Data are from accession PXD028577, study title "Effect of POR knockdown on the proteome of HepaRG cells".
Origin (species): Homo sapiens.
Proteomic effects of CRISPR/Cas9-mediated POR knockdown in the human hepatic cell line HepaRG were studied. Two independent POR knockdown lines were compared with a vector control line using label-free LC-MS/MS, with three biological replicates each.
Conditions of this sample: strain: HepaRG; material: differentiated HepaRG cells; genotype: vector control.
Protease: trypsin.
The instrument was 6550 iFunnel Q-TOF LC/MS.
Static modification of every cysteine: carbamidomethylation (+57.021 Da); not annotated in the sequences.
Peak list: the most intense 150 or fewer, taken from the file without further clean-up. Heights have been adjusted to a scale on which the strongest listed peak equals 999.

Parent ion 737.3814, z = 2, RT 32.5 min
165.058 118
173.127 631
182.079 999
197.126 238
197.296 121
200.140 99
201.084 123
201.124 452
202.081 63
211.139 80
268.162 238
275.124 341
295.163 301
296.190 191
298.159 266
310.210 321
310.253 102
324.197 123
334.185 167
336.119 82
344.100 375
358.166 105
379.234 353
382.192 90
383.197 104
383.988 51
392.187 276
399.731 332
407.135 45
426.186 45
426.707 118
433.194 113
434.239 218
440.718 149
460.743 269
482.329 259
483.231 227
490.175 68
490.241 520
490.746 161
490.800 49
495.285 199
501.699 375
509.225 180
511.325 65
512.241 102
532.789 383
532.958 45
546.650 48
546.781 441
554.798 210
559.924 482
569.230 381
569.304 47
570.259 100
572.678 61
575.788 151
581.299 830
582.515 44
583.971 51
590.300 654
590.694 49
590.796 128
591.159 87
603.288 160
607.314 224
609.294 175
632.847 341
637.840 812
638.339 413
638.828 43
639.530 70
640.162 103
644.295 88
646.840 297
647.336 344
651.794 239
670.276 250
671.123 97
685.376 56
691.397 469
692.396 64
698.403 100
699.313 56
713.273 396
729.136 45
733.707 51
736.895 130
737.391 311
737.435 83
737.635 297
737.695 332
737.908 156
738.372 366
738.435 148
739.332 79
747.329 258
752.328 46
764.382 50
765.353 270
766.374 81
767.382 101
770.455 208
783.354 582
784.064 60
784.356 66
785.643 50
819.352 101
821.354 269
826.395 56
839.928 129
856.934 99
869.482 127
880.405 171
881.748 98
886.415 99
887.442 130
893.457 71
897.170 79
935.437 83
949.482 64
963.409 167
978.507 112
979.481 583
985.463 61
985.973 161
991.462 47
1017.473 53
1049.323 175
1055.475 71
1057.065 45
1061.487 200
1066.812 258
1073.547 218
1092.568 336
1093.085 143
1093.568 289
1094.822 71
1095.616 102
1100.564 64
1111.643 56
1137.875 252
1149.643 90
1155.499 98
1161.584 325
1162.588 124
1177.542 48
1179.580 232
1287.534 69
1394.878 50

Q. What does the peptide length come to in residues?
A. It has 12 residues.

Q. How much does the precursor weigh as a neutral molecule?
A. The neutral mass is 1472.748 Da, from (m/z − 1.00728) × 2.

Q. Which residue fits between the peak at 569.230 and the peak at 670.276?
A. The step is 101.046; threonine (T) has residue mass 101.048 and matches it.

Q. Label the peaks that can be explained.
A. 182.079 (y1 +Y), 295.163 (y2 +L), 382.192 (y3 +S), 495.285 (y4 +I), 691.397 (y6 +PV), 569.230 (b4), 670.276 (b5 +T), 783.354 (b6 +I), 392.187 (b6²⁺), 880.405 (b7 +P), 440.718 (b7²⁺), 979.481 (b8 +V), 490.241 (b8²⁺), 1092.568 (b9 +I), 546.781 (b9²⁺), 1179.580 (b10 +S), 590.300 (b10²⁺), 646.840 (b11²⁺ +L), 765.353 (b6-H2O), 1161.584 (b10-H2O), 581.299 (b10-H2O²⁺), 637.840 (b11-H2O²⁺), 310.210 (internal-IPV), 490.746 (b8²⁺ M+1), 590.796 (b10²⁺ M+1), 638.339 (b11-H2O²⁺ M+1), 647.336 (b11²⁺ M+1), 692.396 (y6 M+1), 784.356 (b6 M+1), 1093.568 (b9 M+1), 1162.588 (b10-H2O M+1)

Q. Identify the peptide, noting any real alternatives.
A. MYHHTIPVISLY
Estimated confidence: firm, 99%
Runners-up: nothing close